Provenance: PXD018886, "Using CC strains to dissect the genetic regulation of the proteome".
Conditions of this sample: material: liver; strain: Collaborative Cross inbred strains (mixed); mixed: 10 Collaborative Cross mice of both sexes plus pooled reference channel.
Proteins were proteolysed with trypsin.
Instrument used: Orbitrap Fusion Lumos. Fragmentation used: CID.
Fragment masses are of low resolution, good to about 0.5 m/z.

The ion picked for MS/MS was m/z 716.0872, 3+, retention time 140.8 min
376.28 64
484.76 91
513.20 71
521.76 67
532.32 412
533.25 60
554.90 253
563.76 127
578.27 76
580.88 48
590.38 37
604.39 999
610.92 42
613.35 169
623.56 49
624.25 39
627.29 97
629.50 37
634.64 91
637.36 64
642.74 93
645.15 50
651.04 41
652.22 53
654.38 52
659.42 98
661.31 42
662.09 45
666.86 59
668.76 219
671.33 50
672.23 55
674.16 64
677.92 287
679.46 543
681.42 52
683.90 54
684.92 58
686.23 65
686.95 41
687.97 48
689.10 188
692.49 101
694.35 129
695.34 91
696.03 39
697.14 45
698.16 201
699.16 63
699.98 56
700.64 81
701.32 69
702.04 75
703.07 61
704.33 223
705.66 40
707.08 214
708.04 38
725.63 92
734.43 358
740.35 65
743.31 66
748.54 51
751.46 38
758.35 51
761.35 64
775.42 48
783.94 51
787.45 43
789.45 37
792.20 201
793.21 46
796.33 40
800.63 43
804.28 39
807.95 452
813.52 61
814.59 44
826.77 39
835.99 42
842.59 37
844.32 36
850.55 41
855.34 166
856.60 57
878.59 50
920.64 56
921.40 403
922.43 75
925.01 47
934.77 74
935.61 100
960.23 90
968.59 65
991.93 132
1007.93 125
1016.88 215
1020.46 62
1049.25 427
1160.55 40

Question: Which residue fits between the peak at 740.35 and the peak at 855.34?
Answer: The spacing comes out at 114.99. That corresponds to aspartate (D), residue mass 115.03.

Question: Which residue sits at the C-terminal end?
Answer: Residue: arginine (R).

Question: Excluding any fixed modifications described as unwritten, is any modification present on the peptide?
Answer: Yes, modified as follows: a TMT 6/10/11-plex tag on the N-terminus.

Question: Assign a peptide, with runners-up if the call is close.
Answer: [+229.1629]-AVAGVIDLGTVEIFPIFR (confident, 99%)

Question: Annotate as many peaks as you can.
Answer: y_4 532.32, y_4 13C 533.25, b_10-H2O^2+ 554.90, b_10^2+ 563.76, b_11-H2O^2+ 604.39, b_11^2+ 613.35, b_5 627.29, b_12-H2O^2+ 668.76, b_12^2+ 677.92, y_5 679.46, y_12^2+ 704.33, b_13^2+ 734.43, b_6 740.35, y_6 792.20, y_6 13C 793.21, b_14^2+ 807.95, b_7 855.34, y_7 921.40, y_7 13C 922.43, b_8 968.59, y_8 1020.46

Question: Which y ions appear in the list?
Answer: y4, y5, y6, y7, y8 and y12.